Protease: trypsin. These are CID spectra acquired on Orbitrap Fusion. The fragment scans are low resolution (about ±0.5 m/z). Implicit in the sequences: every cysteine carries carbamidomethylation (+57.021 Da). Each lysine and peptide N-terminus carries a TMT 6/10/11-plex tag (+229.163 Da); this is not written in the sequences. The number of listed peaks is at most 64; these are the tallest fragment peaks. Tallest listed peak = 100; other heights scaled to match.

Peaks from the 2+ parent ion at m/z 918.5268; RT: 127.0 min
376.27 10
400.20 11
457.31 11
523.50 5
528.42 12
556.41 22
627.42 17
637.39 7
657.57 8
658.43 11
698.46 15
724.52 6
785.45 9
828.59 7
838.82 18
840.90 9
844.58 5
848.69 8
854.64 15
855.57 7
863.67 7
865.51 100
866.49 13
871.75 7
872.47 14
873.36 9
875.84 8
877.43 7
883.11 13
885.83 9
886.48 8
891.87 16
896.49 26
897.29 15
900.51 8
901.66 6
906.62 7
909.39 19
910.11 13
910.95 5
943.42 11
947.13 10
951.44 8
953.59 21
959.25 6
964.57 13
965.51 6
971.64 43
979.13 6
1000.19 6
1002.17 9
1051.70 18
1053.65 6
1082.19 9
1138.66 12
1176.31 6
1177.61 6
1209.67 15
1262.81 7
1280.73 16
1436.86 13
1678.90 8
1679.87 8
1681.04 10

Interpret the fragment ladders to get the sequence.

The 2+ precursor at m/z 918.5268 corresponds to a neutral mass of 1835.039 Da.

y fragments, read from the C-terminus, starting with one water and one proton (19.018):
y1 376.27: +357.25 = K(+229.16)
y2 523.50: +147.23 = F
y3 637.39: +113.89 = N
y5 865.51: +228.12 = a gap that may be D + L/I, or E + V, or M + P, or N + N (this step gives no order)
y6 964.57: +99.06 = V
y7 1051.70: +87.13 = S
y8 1138.66: +86.96 = S
y9 1209.67: +71.01 = A
y10 1280.73: +71.06 = A
y(n) 1436.86: +156.13 = a gap that may be R, or G + V (this step gives no order)
From the last y ion to the intact peptide (MH+): 399.19 = a gap that may be A + V, or G + L/I, after taking off the terminal +229.16 (this step gives no order)

Start at 1.007 (a proton) and follow the b series from the N-terminus:
b2 400.20: +399.19 = a gap that may be A + V, or G + L/I, after taking off the terminal +229.16 (this step gives no order)
b3 457.31: +57.11 = G
b4 556.41: +99.10 = V
b5 627.42: +71.01 = A
b6 698.46: +71.04 = A
b7 785.45: +86.99 = S
b8 872.47: +87.02 = S
b9 971.64: +99.17 = V

Reading, N- to C-terminus: [399.19 Da]GVAASSV[228.12 Da]NFK (unresolved stretches are given as masses).

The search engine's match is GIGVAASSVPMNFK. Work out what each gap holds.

399.19 Da is (tmt)-GI, whose residues add up to 399.268.
228.12 Da is PM, whose residues add up to 228.093.
Calculated mass 1835.038 Da; observed 1835.039 Da.

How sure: very strong
Ions assigned:
| m/z | ion |
|---|---|
| 376.27 | y1 |
| 523.50 | y2 |
| 637.39 | y3 |
| 865.51 | y5 |
| 964.57 | y6 |
| 1051.70 | y7 |
| 1138.66 | y8 |
| 1209.67 | y9 |
| 1280.73 | y10 |
| 1436.86 | y12 |
| 400.20 | b2 |
| 457.31 | b3 |
| 556.41 | b4 |
| 627.42 | b5 |
| 698.46 | b6 |
| 785.45 | b7 |
| 872.47 | b8 |
| 971.64 | b9 |
| 1262.81 | y10-18 |
| 953.59 | b9-18 |
| 528.42 | a4 |
| 844.58 | a8 |
| 909.39 | parent-18^2 |
| 866.49 | y5 iso1 |
| 873.36 | b8 iso1 |
| 965.51 | y6 iso1 |